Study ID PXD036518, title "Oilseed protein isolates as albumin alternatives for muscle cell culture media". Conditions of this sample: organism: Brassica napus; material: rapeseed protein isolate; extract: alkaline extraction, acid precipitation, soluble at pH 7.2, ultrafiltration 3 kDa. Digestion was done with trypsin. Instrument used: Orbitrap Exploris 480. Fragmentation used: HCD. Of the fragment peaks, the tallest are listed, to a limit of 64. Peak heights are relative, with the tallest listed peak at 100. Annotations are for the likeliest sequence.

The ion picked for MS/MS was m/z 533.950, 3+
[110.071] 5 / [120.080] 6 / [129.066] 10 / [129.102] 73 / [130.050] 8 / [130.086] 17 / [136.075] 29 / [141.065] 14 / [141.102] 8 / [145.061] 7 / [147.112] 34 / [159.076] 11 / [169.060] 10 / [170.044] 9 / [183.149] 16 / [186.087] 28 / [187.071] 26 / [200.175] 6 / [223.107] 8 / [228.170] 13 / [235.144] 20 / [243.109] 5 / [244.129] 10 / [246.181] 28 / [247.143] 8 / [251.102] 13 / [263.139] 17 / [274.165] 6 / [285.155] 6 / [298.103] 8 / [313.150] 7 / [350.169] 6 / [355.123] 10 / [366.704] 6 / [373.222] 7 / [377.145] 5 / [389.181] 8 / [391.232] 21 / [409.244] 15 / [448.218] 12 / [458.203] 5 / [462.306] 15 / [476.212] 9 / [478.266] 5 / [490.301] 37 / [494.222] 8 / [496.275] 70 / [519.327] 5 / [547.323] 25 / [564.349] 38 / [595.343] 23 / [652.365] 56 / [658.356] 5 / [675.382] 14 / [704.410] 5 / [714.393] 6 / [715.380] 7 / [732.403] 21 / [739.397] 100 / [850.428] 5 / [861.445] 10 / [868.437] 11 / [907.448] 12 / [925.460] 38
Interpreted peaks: 147.11 -> y1 +K, 246.18 -> y2 +V, 409.24 -> y3 +Y, 496.28 -> y4 +S, 595.34 -> y5 +V, 652.37 -> y6 +G, 739.40 -> y7 +S, 868.44 -> y8 +E, 925.46 -> y9 +G, 228.17 -> b2 +KV, 391.23 -> b3 +Y, 490.30 -> b4 +V, 547.32 -> b5 +G, 274.17 -> b5++, 675.38 -> b6 +Q, 732.40 -> b7 +G, 366.70 -> b7++, 861.45 -> b8 +E, 129.10 -> y1-H2O, 130.09 -> y1-NH3, 478.27 -> y4-H2O, 850.43 -> y8-H2O, 907.45 -> y9-H2O, 373.22 -> b3-H2O, 658.36 -> b6-NH3, 714.39 -> b7-H2O, 715.38 -> b7-NH3, 200.18 -> a2, 462.31 -> a4, 519.33 -> a5, 704.41 -> a7, 145.06 -> internal SG, 159.08 -> internal GE-CO, 169.06 -> internal GE-H2O, 186.09 -> internal GQ, 187.07 -> internal GE, 223.11 -> internal SY-CO, 235.14 -> internal VY-CO, 243.11 -> internal GQG, 244.13 -> internal SGV, 251.10 -> internal SY, 263.14 -> internal VY, 285.16 -> internal VGQ, 350.17 -> internal VSY, 448.22 -> internal YVGQ, 136.08 -> imm Y
Matches: {"KVYVGQGESGVSYVK": 0.99}
Formula: C72H114N18O23; Calculated mass: 1598.8304 Da; Matched intensity: 83%; Order not fixed by the main ion series: K1-V2